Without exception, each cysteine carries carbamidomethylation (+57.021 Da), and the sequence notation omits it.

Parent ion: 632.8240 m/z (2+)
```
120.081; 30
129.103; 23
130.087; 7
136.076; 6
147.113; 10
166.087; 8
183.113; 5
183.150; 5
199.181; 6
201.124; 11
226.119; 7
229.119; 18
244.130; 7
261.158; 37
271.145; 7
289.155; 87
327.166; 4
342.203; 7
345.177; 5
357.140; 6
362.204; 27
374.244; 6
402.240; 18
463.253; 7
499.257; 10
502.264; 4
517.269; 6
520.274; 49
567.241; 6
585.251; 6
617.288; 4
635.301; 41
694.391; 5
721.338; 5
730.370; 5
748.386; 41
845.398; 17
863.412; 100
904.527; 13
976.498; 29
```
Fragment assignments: 120.081 is imm F | 129.103 is y1-H2O | 130.087 is y1-NH3 | 147.113 is y1 | 201.124 is internal-ID-CO | 229.119 is internal-ID | 244.130 is y2-NH3 | 261.158 is y2 | 271.145 is b2-H2O | 289.155 is b2 | 342.203 is internal-LID | 345.177 is y3-NH3 | 362.204 is y3 | 374.244 is a3 | 402.240 is b3 | 463.253 is y4 | 499.257 is b4-H2O | 502.264 is y5-H2O | 517.269 is b4 | 520.274 is y5 | 617.288 is y6-H2O | 635.301 is y6 | 730.370 is y7-H2O | 748.386 is y7 | 845.398 is y8-H2O | 863.412 is y8 | 976.498 is y9
Match: (fo)-FLIDLDGTTNK
Match confidence: 85%
Mods: formylation on the N-terminus | Elemental formula: C56H89N13O20 | Calculated mass: 1263.6347 Da | Intensity explained: 88% | Bond coverage: 9 of 10 | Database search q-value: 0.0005 | From protein: Enolase (SMACR_00379, A0A8S8ZQ61) | Protein's organism: Sordaria macrospora | Residues the ladder does not order: F1-L2

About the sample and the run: In terms of species, the sample is from Sordaria macrospora. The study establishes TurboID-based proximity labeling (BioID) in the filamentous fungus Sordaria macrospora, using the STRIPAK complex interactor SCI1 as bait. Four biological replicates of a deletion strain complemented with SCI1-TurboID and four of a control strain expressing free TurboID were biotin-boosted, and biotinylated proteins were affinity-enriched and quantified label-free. Sample details: material: mycelium; medium: Sordaria Westergaard's medium with 50 nM biotin and 40 mg/L arginine; time: 4 days growth; treatment: biotin boost 10 µM, 30 min; extract: biotin affinity purification (Strep-Tactin). The peptides come from proteins digested with trypsin. Instrument for these spectra: Q Exactive HF. Where isotope peaks gave a fragment's charge, it was converted to its singly charged m/z.